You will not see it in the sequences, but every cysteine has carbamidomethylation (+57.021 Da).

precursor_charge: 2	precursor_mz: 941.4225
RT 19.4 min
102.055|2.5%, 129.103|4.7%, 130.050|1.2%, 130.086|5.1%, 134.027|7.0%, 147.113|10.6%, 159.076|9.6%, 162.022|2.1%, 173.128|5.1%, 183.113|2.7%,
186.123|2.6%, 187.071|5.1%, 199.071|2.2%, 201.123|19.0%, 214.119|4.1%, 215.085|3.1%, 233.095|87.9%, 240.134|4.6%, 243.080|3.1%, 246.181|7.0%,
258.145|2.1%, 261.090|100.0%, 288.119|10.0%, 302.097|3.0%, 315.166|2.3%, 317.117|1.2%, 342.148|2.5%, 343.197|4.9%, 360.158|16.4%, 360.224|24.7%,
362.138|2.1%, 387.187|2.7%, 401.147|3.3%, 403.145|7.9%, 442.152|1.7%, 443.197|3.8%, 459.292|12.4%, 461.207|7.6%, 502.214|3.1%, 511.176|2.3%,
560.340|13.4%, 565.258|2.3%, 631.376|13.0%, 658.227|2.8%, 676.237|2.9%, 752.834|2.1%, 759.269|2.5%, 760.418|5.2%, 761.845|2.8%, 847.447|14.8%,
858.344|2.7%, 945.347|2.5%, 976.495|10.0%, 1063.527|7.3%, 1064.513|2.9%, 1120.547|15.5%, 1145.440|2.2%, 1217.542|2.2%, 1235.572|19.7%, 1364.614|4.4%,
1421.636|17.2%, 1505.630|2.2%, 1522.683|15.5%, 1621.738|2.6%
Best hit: CVVTGEDGSESEATVNVK with an M+1 precursor (prob. 90%)
Modifications: only the fixed ones
Molecular formula: C75H125N21O33S
Intensity explained: 43%
Backbone bonds with an ion: 16 of 17
From protein: Neural cell adhesion molecule 1 (NCAM1, P13591)
Protein positions: 96-113
Taxon: Homo sapiens
Neutral mass: 1880.830 Da (M+1 peak)
Stretches of unproven order: C1-V2
Assigned peaks: 147.113 is y1 | 246.181 is y2 | 360.224 is y3 | 459.292 is y4 | 560.340 is y5 | 631.376 is y6 | 760.418 is y7 | 847.447 is y8 | 976.495 is y9 | 1063.527 is y10 | 1120.547 is y11 | 1235.572 is y12 | 1364.614 is y13 | 1421.636 is y14 | 1522.683 is y15 | 761.845 is y15^2+ | 1621.738 is y16 | 129.103 is y1-H2O | 130.086 is y1-NH3 | 343.197 is y3-NH3 | 752.834 is y15-H2O^2+ | 240.134 is internal VTG-H2O | 258.145 is internal VTG | 288.119 is internal TGE | 302.097 is internal GED | 315.166 is internal TVN | 387.187 is internal VTGE | 403.145 is internal TGED | 102.055 is immonium E

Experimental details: The sample is from Homo sapiens. Conditions of this sample: run type: fraction series; material: post-mortem brain tissue; clinical group: dementia; fraction: ERLIC fraction 19. The protease here was trypsin. The fragments were produced by HCD.